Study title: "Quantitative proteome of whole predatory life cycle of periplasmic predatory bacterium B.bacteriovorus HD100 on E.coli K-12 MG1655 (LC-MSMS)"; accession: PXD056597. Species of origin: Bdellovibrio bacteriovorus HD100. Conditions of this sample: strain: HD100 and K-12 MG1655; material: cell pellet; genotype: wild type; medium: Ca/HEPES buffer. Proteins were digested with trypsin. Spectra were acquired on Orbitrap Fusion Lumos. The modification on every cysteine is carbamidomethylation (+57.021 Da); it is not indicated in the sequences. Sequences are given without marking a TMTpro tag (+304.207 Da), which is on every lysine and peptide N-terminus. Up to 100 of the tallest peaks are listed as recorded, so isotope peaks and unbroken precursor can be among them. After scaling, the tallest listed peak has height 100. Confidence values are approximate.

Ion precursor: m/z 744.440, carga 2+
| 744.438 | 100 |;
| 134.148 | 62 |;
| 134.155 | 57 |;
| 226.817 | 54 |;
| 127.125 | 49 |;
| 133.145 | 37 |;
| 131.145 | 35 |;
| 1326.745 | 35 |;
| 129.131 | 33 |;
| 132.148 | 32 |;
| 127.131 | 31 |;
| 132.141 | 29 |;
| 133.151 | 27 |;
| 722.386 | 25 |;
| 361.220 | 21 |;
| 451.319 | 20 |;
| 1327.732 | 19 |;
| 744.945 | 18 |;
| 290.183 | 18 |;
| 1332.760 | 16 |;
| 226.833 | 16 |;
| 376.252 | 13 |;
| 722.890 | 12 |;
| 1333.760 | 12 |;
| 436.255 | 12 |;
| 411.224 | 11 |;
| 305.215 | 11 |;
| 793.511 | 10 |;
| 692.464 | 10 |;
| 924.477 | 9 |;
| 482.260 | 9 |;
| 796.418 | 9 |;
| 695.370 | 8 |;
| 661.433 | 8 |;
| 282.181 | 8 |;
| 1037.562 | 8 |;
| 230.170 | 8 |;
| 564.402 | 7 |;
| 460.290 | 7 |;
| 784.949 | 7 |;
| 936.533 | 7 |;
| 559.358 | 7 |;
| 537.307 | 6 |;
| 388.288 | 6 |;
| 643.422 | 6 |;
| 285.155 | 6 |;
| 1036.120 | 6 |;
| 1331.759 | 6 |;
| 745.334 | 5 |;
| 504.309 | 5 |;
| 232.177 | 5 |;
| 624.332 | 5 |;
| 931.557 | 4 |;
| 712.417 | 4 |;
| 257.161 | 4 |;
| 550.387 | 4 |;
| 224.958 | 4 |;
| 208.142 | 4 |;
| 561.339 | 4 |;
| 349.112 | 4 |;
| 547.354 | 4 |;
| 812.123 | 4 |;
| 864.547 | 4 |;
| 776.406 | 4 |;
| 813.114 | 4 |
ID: MTSATQIK, probability 0.99
Modified residues: only the fixed ones; Formula: C52[13C]14H116N12[15N]4O19S; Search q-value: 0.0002; Protein: 1,4-dihydroxy-2-naphthoate octaprenyltransferase (menA, Q6MQC8); Residues: 5-12; Precursor neutral mass: 1486.865 Da; Stretches of unproven order: none
Peak assignments: reporter = 127.125, reporter = 127.131, reporter = 129.131, reporter = 131.145, reporter = 132.141, reporter = 132.148, reporter = 133.145, reporter = 133.151, reporter = 134.148, reporter = 134.155, cleaved tag = 305.215, b1 = 436.255, y1 = 451.319, b2 = 537.307, y2 = 564.402, b3 = 624.332, y3 = 692.464, b4 = 695.370, p^2+ = 744.438, p^2+ isotope = 744.945, y4 = 793.511, b5 = 796.418, y5 = 864.547, b6 = 924.477, b7 = 1037.562